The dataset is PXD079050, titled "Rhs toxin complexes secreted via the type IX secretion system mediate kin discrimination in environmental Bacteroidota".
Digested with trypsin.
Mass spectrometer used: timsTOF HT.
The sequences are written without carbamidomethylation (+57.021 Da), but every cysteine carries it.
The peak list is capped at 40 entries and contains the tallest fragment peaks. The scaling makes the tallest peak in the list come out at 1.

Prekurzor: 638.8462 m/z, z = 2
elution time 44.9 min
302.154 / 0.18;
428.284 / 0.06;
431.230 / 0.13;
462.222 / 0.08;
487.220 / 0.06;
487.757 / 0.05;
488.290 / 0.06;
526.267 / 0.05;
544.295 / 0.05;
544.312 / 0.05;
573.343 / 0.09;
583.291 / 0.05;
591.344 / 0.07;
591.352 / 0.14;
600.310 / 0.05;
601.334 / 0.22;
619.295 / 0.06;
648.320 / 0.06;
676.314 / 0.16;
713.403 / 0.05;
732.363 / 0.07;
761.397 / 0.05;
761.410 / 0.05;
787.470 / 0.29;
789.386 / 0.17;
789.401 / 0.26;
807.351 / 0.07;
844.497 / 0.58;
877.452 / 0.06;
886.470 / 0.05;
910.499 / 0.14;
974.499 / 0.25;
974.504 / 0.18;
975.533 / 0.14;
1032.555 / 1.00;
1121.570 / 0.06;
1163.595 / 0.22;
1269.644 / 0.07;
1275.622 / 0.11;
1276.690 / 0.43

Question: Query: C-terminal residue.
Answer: Lysine (K)

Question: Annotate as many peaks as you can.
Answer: 302.154 b3, 428.284 y4, 431.230 PVYA internal, 544.312 PVYAI internal, 591.352 y5, 787.470 y7, 844.497 y8, 975.533 y9, 1032.555 y10, 1163.595 y11

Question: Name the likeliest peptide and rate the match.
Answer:
1. IMGMGPVYAIPK - 99%

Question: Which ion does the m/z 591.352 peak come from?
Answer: The peak at m/z 591.352 is the ion y5, which here means the last 5 residues (YAIPK), charge 1+.

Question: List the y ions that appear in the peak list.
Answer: y4, y5, y7, y8, y9, y10 and y11.